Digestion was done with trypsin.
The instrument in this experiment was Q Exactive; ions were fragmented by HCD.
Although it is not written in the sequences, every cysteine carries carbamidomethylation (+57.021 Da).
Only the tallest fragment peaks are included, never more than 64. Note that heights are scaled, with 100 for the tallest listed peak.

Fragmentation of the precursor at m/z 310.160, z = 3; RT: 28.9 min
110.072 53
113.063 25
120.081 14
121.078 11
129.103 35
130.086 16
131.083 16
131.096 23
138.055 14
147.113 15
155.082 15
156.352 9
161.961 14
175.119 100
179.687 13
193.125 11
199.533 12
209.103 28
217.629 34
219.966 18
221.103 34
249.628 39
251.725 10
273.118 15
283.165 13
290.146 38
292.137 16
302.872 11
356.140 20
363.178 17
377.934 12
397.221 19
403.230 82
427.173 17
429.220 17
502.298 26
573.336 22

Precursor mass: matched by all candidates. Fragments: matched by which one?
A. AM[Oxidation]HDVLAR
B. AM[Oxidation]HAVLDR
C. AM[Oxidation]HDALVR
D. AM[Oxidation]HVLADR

Chosen: B (AM[Oxidation]HAVLDR).

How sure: 0.98
Peak labels: 175.119 y1; 403.230 y3; 110.072 imm. H; 290.146 y2; 209.103 internal-HA; 502.298 y4; 573.336 y5; 356.140 b3; 397.221 y7-64^2+; 427.173 b4; 363.178 b4-64; 429.220 y7^2+; 273.118 y2-17; 155.082 b2-64